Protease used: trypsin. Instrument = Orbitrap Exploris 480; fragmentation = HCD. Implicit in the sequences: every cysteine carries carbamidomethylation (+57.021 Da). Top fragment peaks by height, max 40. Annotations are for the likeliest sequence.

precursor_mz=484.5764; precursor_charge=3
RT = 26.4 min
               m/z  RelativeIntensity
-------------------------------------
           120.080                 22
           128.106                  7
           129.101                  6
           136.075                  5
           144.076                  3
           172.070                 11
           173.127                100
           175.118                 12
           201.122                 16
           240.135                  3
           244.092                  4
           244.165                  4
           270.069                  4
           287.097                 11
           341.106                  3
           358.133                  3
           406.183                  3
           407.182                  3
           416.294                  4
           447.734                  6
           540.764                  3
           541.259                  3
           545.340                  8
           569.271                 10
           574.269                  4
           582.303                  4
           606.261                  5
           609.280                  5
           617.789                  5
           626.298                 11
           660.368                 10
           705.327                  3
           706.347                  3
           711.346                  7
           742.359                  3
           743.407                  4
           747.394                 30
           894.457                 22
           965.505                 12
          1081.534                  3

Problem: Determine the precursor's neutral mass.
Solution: With 1.00728 as the proton mass, (m/z − 1.00728) × 3 = 1450.707 Da.

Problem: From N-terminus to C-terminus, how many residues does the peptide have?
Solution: It contains 13 residues.

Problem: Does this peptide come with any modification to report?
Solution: No modifications to list.

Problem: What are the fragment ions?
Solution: y1 +R at 175.118; y3 +IK at 416.294; y4 +E at 545.340; y5 +D at 660.368; y6 +S at 747.394; y7 +F at 894.457; y7++ at 447.734; y8 +A at 965.505; y9++ +D at 540.764; y10++ +G at 569.271; y11++ +N at 626.298; b2 +SI at 201.122; b7 at 705.327; y11-NH3++ at 617.789; a2 at 173.127; int(NG-CO) at 144.076; int(NG) at 172.070; int(GDA) at 244.092; int(NGD) at 287.097; int(NGDA) at 358.133; immonium F at 120.080

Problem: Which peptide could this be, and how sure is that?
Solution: SINGDAFSDEIKR (99%)